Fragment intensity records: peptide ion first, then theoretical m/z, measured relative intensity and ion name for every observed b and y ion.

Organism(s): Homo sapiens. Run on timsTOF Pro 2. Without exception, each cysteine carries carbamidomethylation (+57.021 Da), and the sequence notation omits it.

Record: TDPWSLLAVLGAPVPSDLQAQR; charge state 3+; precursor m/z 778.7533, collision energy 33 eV
457.738 Th / 100.00 y8++;
555.799 Th / 22.53 y10++;
587.246 Th / 6.34 b5;
619.828 Th / 65.48 y12++;
676.370 Th / 59.13 y13++;
817.416 Th / 39.43 y7;
914.469 Th / 96.48 y8;
983.520 Th / 24.65 b9;
1059.589 Th / 81.69 y20++;
1110.590 Th / 64.06 y10;
1153.625 Th / 34.50 b11;
1238.649 Th / 61.28 y12;
1351.733 Th / 43.65 y13

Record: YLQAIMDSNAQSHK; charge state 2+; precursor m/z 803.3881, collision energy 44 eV
277.155 Th / 39.70 b2;
284.172 Th / 24.68 y2;
371.204 Th / 46.56 y3;
405.213 Th / 100.00 b3;
476.250 Th / 41.55 b4;
499.262 Th / 39.70 y4;
570.299 Th / 45.63 y5;
589.334 Th / 44.38 b5;
684.342 Th / 23.75 y6;
720.375 Th / 10.94 b6;
771.374 Th / 27.81 y7;
886.401 Th / 72.51 y8;
1017.442 Th / 78.12 y9;
1036.477 Th / 29.69 b9;
1130.526 Th / 7.50 y10;
1201.563 Th / 23.75 y11;
1329.622 Th / 13.44 y12

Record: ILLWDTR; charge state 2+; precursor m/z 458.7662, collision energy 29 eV
227.175 Th / 8.47 b2;
276.167 Th / 55.08 y2;
391.194 Th / 40.41 y3;
526.339 Th / 21.07 b4;
577.273 Th / 36.62 y4;
690.357 Th / 100.00 y5;
803.441 Th / 47.66 y6

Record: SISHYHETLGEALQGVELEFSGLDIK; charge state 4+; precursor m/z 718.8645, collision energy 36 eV
425.214 Th / 15.22 b4;
427.693 Th / 26.10 b7++;
478.217 Th / 39.62 b8++;
488.308 Th / 20.53 y4;
534.759 Th / 16.43 b9++;
545.329 Th / 52.64 y5;
563.270 Th / 18.36 b10++;
588.278 Th / 22.22 b5;
625.337 Th / 10.63 y11++;
627.791 Th / 52.39 b11++;
632.361 Th / 32.62 y6;
653.848 Th / 29.96 y12++;
663.310 Th / 100.00 b12++;
719.852 Th / 41.55 b13++;
725.337 Th / 27.78 b6;
779.430 Th / 42.50 y7;
783.881 Th / 28.74 b14++;
812.392 Th / 23.67 b15++;
854.379 Th / 28.27 b7;
861.926 Th / 16.91 b16++;
908.472 Th / 35.03 y8;
926.447 Th / 15.45 b17++;
955.427 Th / 21.74 b8;
1021.556 Th / 14.49 y9;
1068.511 Th / 24.16 b9;
1125.532 Th / 13.53 b10;
1150.599 Th / 34.79 y10;
1249.667 Th / 15.22 y11;
1254.575 Th / 22.22 b11;
1306.689 Th / 2.17 y12;
1325.612 Th / 17.63 b12

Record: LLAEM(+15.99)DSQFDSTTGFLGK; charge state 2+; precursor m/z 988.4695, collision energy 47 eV
227.175 Th / 100.00 b2;
317.218 Th / 41.67 y3;
521.308 Th / 45.58 y5;
689.317 Th / 36.28 b6;
810.436 Th / 24.51 y8;
925.463 Th / 60.30 y9;
1072.531 Th / 37.26 y10;
1287.622 Th / 35.30 y12

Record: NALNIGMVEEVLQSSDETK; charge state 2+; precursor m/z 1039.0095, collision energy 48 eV
299.171 Th / 100.00 b3;
413.214 Th / 78.42 b4;
526.298 Th / 48.14 b5;
583.320 Th / 47.53 b6;
666.294 Th / 87.06 y6;
714.360 Th / 45.68 b7;
794.353 Th / 29.64 y7;
813.429 Th / 36.43 b8;
907.437 Th / 53.71 y8;
1071.514 Th / 33.96 b10;
1135.548 Th / 24.07 y10;
1264.590 Th / 45.68 y11;
1363.659 Th / 54.30 y12;
1551.721 Th / 40.75 y14

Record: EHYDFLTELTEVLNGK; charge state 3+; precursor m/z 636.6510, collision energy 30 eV
318.177 Th / 63.13 y3;
430.172 Th / 87.99 b3;
431.261 Th / 32.45 y4;
530.330 Th / 69.34 y5;
545.199 Th / 45.78 b4;
552.301 Th / 83.11 y10++;
659.372 Th / 64.45 y6;
692.267 Th / 100.00 b5;
760.420 Th / 40.45 y7;
805.352 Th / 29.32 b6;
873.504 Th / 54.20 y8;
906.399 Th / 38.67 b7;
1002.547 Th / 39.11 y9;
1035.442 Th / 28.00 b8;
1148.526 Th / 26.66 b9

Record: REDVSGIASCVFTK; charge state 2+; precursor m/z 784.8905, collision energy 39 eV
395.229 Th / 73.78 y3;
401.178 Th / 36.40 b3;
494.297 Th / 21.85 y4;
644.300 Th / 43.70 b6;
654.328 Th / 35.91 y5;
741.360 Th / 41.26 y6;
757.384 Th / 45.63 b7;
828.421 Th / 9.71 b8;
915.453 Th / 19.90 b9;
1075.484 Th / 100.00 b10;
1168.603 Th / 43.21 y11;
1174.552 Th / 10.19 b11

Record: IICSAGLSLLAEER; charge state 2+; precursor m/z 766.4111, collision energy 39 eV
227.175 Th / 100.00 b2;
304.162 Th / 55.57 y2;
387.206 Th / 60.55 b3;
433.204 Th / 52.78 y3;
474.238 Th / 64.99 b4;
504.241 Th / 75.00 y4;
545.275 Th / 41.11 b5;
602.297 Th / 30.57 b6;
617.325 Th / 43.90 y5;
730.409 Th / 33.89 y6;
802.413 Th / 51.66 b8;
817.441 Th / 53.91 y7;
930.525 Th / 86.67 y8;
987.547 Th / 66.11 y9;
1058.584 Th / 42.77 y10;
1145.616 Th / 20.56 y11;
1305.647 Th / 13.89 y12

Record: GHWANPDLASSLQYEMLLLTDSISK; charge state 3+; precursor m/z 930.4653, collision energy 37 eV
389.667 Th / 75.00 b7++;
434.261 Th / 26.56 y4;
452.204 Th / 44.14 b4;
481.728 Th / 43.36 b9++;
525.244 Th / 45.70 b10++;
549.288 Th / 57.81 y5;
560.818 Th / 94.53 y10++;
566.247 Th / 23.83 b5;
650.336 Th / 66.41 y6;
689.331 Th / 100.00 b13++;
706.871 Th / 37.11 y12++;
763.420 Th / 30.08 y7;
770.863 Th / 35.55 b14++;
770.900 Th / 3.52 y13++;
778.327 Th / 70.70 b7;
835.384 Th / 35.94 b15++;
876.504 Th / 39.06 y8;
900.904 Th / 57.81 b16++;
957.446 Th / 46.09 b17++;
962.448 Th / 53.52 b9;
989.588 Th / 28.12 y9;
1013.988 Th / 42.97 b18++;
1049.480 Th / 53.52 b10;
1064.048 Th / 28.52 y19++;
1070.530 Th / 16.02 b19++;
1120.628 Th / 10.16 y10;
1249.596 Th / 32.03 b12;
1249.671 Th / 48.05 y11

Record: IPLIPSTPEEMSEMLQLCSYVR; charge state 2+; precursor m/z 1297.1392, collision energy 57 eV
324.228 Th / 100.00 b3;
437.251 Th / 73.44 y3;
437.312 Th / 65.48 b4;
684.313 Th / 85.84 y5;
722.445 Th / 92.04 b7;
925.456 Th / 43.36 y7;
1298.623 Th / 74.32 y10

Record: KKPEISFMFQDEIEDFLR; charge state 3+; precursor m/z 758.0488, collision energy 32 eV
481.262 Th / 82.71 b8++;
596.377 Th / 39.28 b5;
618.826 Th / 100.00 b10++;
679.341 Th / 19.04 y5;
792.425 Th / 31.54 y6;
921.468 Th / 30.96 y7;
961.518 Th / 43.46 b8;
1036.495 Th / 38.09 y8;
1108.586 Th / 22.62 b9;
1164.553 Th / 13.10 y9;
1351.672 Th / 77.98 b11

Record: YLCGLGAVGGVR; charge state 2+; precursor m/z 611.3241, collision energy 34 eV
277.155 Th / 21.07 b2;
388.230 Th / 29.00 y4;
487.299 Th / 26.44 y5;
494.207 Th / 13.83 b4;
558.336 Th / 26.32 y6;
607.291 Th / 17.04 b5;
615.357 Th / 88.04 y7;
664.312 Th / 10.60 b6;
728.441 Th / 17.04 y8;
785.463 Th / 79.88 y9;
945.493 Th / 100.00 y10;
948.461 Th / 4.70 b10;
1058.578 Th / 8.86 y11

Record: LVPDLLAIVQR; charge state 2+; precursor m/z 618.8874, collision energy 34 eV
310.213 Th / 9.53 b3;
402.246 Th / 26.03 y3;
515.330 Th / 82.23 y4;
538.324 Th / 12.50 b5;
586.367 Th / 100.00 y5;
699.451 Th / 43.68 y6;
722.445 Th / 14.31 b7;
812.535 Th / 44.58 y7;
927.562 Th / 26.81 y8;
1024.615 Th / 28.22 y9